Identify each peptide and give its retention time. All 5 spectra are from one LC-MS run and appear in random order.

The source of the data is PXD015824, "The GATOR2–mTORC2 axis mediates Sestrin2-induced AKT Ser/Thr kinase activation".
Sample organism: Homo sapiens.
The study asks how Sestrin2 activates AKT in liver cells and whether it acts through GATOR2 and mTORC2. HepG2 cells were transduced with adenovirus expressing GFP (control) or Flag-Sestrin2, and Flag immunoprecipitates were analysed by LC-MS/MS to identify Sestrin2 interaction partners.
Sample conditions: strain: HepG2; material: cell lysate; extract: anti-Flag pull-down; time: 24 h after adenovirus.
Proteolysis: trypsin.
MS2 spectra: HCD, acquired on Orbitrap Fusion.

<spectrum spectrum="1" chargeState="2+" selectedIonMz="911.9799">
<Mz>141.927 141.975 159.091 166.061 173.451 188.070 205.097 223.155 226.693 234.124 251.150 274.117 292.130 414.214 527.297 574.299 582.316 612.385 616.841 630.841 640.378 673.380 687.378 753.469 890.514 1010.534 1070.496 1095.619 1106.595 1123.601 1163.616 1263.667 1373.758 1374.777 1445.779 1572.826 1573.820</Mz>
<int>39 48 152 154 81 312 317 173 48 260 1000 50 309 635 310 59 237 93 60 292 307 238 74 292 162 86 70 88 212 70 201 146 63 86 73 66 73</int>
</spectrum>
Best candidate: LHYLLLHTDGPLASSW [confident]
Labelled peaks:
- 205.097: y1
- 292.130: y2
- 1070.496: y10
- 1572.826: y14
- 251.150: b2
- 414.214: b3
- 527.297: b4
- 640.378: b5
- 753.469: b6
- 890.514: b7
- 1106.595: b9
- 1163.616: b10
- 582.316: b10++
- 630.841: b11++
- 1373.758: b12
- 687.378: b12++
- 274.117: y2-H2O
- 223.155: a2
- 612.385: a5
- 159.091: imm W
- 1573.820: y14 13C
tR = 109.1 min

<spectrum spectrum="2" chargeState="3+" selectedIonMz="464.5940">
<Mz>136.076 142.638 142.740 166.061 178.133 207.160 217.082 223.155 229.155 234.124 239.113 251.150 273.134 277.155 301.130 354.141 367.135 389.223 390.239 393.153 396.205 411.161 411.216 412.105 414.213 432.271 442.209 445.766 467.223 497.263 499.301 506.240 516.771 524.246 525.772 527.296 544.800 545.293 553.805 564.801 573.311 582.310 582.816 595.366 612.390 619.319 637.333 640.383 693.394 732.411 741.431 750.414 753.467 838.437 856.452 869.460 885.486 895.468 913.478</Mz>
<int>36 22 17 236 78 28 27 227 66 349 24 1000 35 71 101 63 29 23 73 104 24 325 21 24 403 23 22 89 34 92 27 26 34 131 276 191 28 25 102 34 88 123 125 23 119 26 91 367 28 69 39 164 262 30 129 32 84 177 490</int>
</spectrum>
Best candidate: LHYLLLHTDGPL [confident]
Labelled peaks:
- 229.155: y2
- 251.150: b2
- 414.213: b3
- 527.296: b4
- 640.383: b5
- 753.467: b6
- 445.766: b7++
- 553.805: b9++
- 582.310: b10++
- 396.205: b3-H2O
- 544.800: b9-H2O++
- 573.311: b10-H2O++
- 223.155: a2
- 499.301: a4
- 612.390: a5
- 217.082: internal TD
- 239.113: internal HT
- 273.134: internal HY-CO
- 277.155: internal YL
- 301.130: internal HY
- 354.141: internal HTD
- 390.239: internal YLL
- 411.161: internal HTDG
- 467.223: internal LHTD
- 136.076: imm Y
- 582.816: b10++ 13C
tR = 92.7 min

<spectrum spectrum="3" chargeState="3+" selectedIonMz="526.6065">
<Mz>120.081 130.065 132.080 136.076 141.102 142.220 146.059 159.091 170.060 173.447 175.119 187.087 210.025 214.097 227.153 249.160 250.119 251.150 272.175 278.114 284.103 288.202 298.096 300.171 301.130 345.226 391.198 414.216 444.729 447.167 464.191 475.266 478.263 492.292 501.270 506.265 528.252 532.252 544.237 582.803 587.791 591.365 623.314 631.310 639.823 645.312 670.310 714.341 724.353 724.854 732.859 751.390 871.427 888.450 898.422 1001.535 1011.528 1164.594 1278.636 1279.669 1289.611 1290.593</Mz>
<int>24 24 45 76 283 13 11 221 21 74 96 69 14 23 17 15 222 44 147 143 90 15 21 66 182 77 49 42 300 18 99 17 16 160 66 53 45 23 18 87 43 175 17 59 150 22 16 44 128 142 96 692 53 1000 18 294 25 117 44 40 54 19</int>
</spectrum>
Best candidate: IWNYIHC[+57.0215]VFGIR [confident]
Labelled peaks:
- 175.119: y1
- 288.202: y2
- 345.226: y3
- 492.292: y4
- 591.365: y5
- 751.390: y6
- 888.450: y7
- 444.729: y7++
- 1001.535: y8
- 501.270: y8++
- 1164.594: y9
- 582.803: y9++
- 1278.636: y10
- 639.823: y10++
- 732.859: y11++
- 300.171: b2
- 414.216: b3
- 1290.593: b10
- 475.266: y4-NH3
- 871.427: y7-NH3
- 631.310: y10-NH3++
- 724.353: y11-NH3++
- 272.175: a2
- 250.119: internal NY-CO
- 251.150: internal IH
- 278.114: internal NY
- 298.096: internal HC[+57.0215]
- 301.130: internal WN
- 391.198: internal NYI
- 464.191: internal WNY
- 528.252: internal NYIH
- 120.081: imm F
- 136.076: imm Y
- 159.091: imm W
- 724.854: y11-NH3++ 13C
tR = 105.7 min

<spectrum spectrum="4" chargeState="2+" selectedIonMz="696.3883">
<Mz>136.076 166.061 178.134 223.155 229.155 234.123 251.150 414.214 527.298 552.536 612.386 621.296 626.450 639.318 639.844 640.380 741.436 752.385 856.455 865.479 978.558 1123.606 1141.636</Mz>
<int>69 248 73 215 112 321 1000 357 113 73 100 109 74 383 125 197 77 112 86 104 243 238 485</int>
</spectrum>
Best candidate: LHYLLLHTDGPL [confident]
Labelled peaks:
- 229.155: y2
- 639.318: y6
- 752.385: y7
- 865.479: y8
- 978.558: y9
- 1141.636: y10
- 639.844: y11++
- 251.150: b2
- 414.214: b3
- 527.298: b4
- 640.380: b5
- 621.296: y6-H2O
- 1123.606: y10-H2O
- 223.155: a2
- 612.386: a5
- 136.076: imm Y
tR = 92.7 min

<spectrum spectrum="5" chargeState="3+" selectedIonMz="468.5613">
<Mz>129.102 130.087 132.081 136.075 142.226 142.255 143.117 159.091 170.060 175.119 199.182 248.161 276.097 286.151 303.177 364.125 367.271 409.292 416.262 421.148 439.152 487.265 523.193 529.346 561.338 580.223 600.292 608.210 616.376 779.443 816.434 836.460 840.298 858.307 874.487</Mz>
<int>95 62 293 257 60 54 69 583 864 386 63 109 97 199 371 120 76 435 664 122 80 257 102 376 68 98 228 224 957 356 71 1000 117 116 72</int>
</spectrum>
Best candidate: WEDHGYSLIQR [confident]
Labelled peaks:
- 175.119: y1
- 303.177: y2
- 416.262: y3
- 529.346: y4
- 616.376: y5
- 779.443: y6
- 836.460: y7
- 487.265: y8++
- 286.151: y2-NH3
- 600.292: y10-H2O++
- 136.075: imm Y
- 159.091: imm W
tR = 65.0 min